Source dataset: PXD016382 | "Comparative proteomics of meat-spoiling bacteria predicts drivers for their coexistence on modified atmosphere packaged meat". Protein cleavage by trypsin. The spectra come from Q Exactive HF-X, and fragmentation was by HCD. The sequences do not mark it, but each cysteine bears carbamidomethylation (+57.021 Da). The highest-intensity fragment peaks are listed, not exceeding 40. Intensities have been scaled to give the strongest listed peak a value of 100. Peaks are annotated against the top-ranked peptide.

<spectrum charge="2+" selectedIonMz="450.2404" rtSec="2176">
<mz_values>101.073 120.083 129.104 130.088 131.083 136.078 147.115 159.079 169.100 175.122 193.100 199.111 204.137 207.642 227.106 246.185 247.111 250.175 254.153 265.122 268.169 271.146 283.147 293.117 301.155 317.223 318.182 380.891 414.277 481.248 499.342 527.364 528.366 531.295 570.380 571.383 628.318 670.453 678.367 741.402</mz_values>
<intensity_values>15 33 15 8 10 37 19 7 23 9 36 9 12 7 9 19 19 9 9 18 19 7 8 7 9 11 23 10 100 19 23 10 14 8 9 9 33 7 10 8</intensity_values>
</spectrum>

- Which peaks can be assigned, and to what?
  147.12 y1 +K
204.14 y2 +G
318.18 y3 +N
481.25 y4 +Y
628.32 y5 +F
741.40 y6 +I
159.08 b2 +GT
129.10 y1-H2O
130.09 y1-NH3
301.16 y3-NH3
254.15 b3-H2O
131.08 a2
120.08 imm F
136.08 imm Y

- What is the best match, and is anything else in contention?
  GTIFYNGK
Certainty: firm
Competing matches: none

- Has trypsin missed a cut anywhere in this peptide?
  The peptide contains none.